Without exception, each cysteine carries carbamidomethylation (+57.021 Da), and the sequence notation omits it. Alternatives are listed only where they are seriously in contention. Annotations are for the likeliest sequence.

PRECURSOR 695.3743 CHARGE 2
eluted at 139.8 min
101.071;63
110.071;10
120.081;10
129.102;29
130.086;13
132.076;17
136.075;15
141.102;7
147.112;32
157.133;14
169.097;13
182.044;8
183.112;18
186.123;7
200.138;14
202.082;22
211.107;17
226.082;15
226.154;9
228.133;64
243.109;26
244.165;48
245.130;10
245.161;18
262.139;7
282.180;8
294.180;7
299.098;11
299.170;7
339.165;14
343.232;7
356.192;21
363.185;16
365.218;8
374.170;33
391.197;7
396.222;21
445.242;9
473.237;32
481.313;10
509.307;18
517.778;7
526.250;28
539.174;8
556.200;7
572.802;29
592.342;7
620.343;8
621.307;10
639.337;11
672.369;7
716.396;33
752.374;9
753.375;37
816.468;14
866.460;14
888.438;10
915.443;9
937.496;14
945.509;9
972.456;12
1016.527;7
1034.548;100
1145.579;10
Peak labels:
147.11 → y1 +K
262.14 → y2 +D
363.19 → y3 +T
526.25 → y4 +Y
639.34 → y5 +I
753.38 → y6 +N
866.46 → y7 +I
937.50 → y8 +A
1034.55 → y9 +P
517.78 → y9++
228.13 → b2 +LN
356.19 → b3 +Q
129.10 → y1-H2O
130.09 → y1-NH3
1145.58 → y10-NH3
572.80 → y10-H2O++
211.11 → b2-NH3
339.17 → b3-NH3
620.34 → b6-NH3
200.14 → a2
141.10 → internal PA-CO
169.10 → internal PA
243.11 → internal NQ
282.18 → internal PAI
299.17 → internal AIN
391.20 → internal NIY
396.22 → internal PAIN
509.31 → internal PAINI
672.37 → internal PAINIY
101.07 → imm(Q)
136.08 → imm(Y)
Best candidate: LNQPAINIYTDK
Match confidence: near certain
Runners-up: n/a
Mods: none; Chemical formula: C62H100N16O20; Monoisotopic mass: 1388.7300 Da; Mass error: +2.9 ppm; Explained intensity: 60%; Bonds covered: 10 of 11; Observed mass: 1388.734 Da; Order taken from the database: L1-N2

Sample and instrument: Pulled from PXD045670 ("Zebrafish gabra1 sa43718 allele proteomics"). Sample organism: Danio rerio. Proteomics of whole brain homogenates from zebrafish larvae carrying the gabra1 sa43718 nonsense allele compared with wildtype siblings. Pools of nine brains per genotype with two biological replicates were analysed to find proteins with abnormal expression after loss of gabra1 function. Experimental condition: material: whole brain homogenate. Enzyme: trypsin. Instrument: Q Exactive.